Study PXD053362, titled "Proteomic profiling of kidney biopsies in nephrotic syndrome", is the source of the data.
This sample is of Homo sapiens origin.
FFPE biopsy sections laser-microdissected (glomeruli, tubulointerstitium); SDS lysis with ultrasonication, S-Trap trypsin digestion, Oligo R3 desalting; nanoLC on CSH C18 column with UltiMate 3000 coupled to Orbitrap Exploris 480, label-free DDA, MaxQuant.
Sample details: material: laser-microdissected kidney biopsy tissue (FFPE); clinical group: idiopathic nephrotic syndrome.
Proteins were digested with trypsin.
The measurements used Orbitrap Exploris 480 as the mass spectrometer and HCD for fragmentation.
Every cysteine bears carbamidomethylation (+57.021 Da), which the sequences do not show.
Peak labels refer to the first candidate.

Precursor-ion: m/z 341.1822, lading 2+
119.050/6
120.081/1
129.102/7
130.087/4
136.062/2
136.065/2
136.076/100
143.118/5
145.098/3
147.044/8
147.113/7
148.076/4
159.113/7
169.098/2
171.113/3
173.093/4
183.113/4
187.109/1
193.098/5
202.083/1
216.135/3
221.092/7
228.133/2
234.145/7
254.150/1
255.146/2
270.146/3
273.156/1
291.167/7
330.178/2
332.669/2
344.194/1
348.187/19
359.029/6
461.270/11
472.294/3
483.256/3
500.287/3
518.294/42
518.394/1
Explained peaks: 147.11 y1 +K, 234.15 y2 +S, 291.17 y3 +G, 348.19 y4 +G, 461.27 y5 +L, 518.29 y6 +G, 221.09 b2 +YG, 129.10 y1-H2O, 130.09 y1-NH3, 216.14 y2-H2O, 273.16 y3-H2O, 330.18 y4-H2O, 500.29 y6-H2O, 193.10 a2, 332.67 precursor-NH3++, 143.12 int(GL-CO), 171.11 int(GL), 202.08 int(GGS), 228.13 int(GLG), 136.08 Imm-Y
Leading candidate: YGLGGSK
Confidence in the match: 99%
Mods: none; Molecular formula: C30H48N8O10; Precursor mass error: +0.7 ppm; Bonds covered: 6 of 6; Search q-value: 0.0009; Measured neutral mass: 680.350 Da; Cleavage: one end was not made by the enzyme; Stretches of unproven order: none